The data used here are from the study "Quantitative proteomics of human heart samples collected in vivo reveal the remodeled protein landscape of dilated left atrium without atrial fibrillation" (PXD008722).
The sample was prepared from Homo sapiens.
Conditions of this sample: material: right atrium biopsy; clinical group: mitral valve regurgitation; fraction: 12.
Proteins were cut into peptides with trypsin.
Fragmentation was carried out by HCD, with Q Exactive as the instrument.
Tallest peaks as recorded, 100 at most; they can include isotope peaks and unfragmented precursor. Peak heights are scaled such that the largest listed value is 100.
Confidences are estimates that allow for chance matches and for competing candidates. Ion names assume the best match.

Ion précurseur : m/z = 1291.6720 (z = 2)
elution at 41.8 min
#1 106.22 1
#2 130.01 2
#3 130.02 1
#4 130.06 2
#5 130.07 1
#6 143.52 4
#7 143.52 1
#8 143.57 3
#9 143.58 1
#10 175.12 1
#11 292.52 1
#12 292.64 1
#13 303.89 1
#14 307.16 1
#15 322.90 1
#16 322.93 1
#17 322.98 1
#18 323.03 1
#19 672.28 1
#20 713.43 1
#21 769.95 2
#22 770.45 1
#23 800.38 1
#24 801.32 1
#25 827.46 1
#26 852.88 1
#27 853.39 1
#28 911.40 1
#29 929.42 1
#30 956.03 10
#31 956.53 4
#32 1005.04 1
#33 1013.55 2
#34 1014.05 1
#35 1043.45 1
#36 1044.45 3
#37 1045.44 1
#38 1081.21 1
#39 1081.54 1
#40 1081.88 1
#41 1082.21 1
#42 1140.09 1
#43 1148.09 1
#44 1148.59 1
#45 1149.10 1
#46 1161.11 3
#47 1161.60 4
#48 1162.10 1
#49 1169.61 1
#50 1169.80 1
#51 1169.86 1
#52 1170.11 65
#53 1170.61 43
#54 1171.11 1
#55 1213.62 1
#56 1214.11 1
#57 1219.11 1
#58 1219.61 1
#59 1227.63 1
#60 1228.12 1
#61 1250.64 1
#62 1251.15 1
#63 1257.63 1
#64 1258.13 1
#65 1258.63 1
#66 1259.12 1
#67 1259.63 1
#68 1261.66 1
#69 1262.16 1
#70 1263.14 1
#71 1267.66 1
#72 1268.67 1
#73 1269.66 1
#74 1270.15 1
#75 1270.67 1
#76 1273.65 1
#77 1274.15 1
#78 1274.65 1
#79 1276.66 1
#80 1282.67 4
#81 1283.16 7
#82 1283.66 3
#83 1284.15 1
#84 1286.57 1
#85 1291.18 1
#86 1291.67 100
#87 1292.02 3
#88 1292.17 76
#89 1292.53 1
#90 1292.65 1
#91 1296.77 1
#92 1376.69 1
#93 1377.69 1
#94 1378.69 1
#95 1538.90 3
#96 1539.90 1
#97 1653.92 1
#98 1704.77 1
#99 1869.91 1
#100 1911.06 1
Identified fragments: y1 at 175.12; y7 at 713.43; y12 at 1296.77; y14 at 1538.90; y14^2+ at 769.95; y15 at 1653.92; y15^2+ at 827.46; y17 at 1911.06; y17^2+ at 956.03; y18^2+ at 1013.55; y21^2+ at 1170.11; y22^2+ at 1227.63; b6 at 672.28; b7 at 800.38; b8 at 929.42; b9 at 1044.45; b11 at 1286.57; b16 at 1869.91; y18-17^2+ at 1005.04; y21-18^2+ at 1161.11; y21-17^2+ at 1161.60; y22-17^2+ at 1219.11; b8-18 at 911.40; p-18^2+ at 1282.67; p-17^2+ at 1283.16; p^2+ at 1291.67; y14^2+ isotope at 770.45; y17^2+ isotope at 956.53; y18^2+ isotope at 1014.05; b9 isotope at 1045.44; y21-17^2+ isotope at 1162.10; y21^2+ isotope at 1170.61; y21^2+ 2nd isotope at 1171.11; y22-17^2+ isotope at 1219.61; p-17^2+ isotope at 1283.66; p-17^2+ 2nd isotope at 1284.15; p^2+ isotope at 1292.17; y14 isotope at 1539.90
Putative peptide: KDPSEDKEDIESNLLRPTGVALR 0.90
Modifications: none
Calculated mass: 2581.3348 Da
Bond coverage: 10 of 22
From protein: Dysferlin (DYSF, O75923)
Position in protein: 355-377
Observed mass: 2581.329 Da
Residues the ladder does not order: P3-E5, I10-E11, S12-R16, P17-L22